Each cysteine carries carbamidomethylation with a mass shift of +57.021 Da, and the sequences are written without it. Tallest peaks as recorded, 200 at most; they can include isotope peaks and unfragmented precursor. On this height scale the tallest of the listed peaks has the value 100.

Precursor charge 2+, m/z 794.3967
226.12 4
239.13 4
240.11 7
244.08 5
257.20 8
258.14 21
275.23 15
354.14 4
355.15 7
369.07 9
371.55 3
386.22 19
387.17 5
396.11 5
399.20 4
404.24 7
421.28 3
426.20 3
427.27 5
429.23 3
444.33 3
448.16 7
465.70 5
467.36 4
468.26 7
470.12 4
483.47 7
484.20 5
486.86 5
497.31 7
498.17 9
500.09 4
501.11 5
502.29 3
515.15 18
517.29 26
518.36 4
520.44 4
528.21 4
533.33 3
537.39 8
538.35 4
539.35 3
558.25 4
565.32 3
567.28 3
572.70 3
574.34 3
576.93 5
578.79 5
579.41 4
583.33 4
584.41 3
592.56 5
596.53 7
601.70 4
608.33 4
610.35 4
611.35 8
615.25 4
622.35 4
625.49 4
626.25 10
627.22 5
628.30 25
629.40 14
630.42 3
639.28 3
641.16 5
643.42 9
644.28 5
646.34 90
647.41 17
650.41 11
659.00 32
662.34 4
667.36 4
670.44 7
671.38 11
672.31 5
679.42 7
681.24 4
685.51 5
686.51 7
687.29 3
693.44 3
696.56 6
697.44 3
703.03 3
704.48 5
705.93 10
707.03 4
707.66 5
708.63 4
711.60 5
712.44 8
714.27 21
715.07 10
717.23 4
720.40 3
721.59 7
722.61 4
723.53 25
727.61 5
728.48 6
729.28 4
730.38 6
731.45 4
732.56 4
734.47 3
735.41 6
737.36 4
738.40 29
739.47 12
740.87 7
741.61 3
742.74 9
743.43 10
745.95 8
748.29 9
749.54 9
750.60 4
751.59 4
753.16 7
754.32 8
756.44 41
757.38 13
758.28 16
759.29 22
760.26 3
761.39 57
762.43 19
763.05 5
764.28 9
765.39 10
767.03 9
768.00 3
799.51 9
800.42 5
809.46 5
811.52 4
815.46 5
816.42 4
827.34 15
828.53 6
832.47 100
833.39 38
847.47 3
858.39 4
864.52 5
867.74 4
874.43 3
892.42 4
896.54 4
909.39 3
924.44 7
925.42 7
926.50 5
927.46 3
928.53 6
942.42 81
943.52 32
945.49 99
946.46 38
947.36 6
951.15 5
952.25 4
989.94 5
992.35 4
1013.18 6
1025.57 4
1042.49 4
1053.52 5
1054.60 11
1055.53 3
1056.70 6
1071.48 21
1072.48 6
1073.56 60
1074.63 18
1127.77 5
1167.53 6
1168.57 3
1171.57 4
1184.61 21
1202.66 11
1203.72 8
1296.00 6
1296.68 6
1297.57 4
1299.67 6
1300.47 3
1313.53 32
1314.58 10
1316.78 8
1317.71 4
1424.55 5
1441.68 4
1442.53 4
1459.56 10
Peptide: AAENEKLADELEQK, 99%
Mods: none
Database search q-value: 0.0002
Measured neutral mass: 1586.779 Da
Order not fixed by the main ion series: none
Peak identities: 275.23: y2 +QK, 404.24: y3 +E, 517.29: y4 +L, 646.34: y5 +E, 761.39: y6 +D, 832.47: y7 +A, 945.49: y8 +L, 1073.56: y9 +K, 537.39: y9^2, 1202.66: y10 +E, 659.00: y11^2 +N, 723.53: y12^2 +E, 515.15: b5, 643.42: b6 +K, 756.44: b7 +L, 827.34: b8 +A, 942.42: b9 +D, 1071.48: b10 +E, 1184.61: b11 +L, 1313.53: b12 +E, 1441.68: b13 +Q, 257.20: y2-18, 258.14: y2-17, 628.30: y5-18, 743.43: y6-18, 1299.67: y11-17, 369.07: b4-17, 498.17: b5-17, 626.25: b6-17, 738.40: b7-18, 809.46: b8-18, 924.44: b9-18, 925.42: b9-17, 1053.52: b10-18, 1167.53: b11-17, 386.22: b4 or y3-18, 518.36: y4 iso1, 627.22: b6-17 iso1, 647.41: y5 iso1, 739.47: b7-18 iso1, 757.38: b7 iso1, 762.43: y6 iso1, 828.53: b8 iso1, 833.39: y7 iso1, 926.50: b9-17 iso1, 943.52: b9 iso1, 946.46: y8 iso1, 1072.48: b10 iso1, 1074.63: y9 iso1, 1168.57: b11-17 iso1, 1203.72: y10 iso1, 1300.47: y11-17 iso1, 1314.58: b12 iso1, 1442.53: b13 iso1

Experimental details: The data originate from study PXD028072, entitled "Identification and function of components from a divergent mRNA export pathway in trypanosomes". This sample is of Trypanosoma cruzi Dm28c origin. Sample conditions: strain: Dm28c; genotype: wild type. The protease here was trypsin. Spectra were acquired on LTQ Orbitrap XL ETD. The fragment scans are low resolution (about ±0.5 m/z).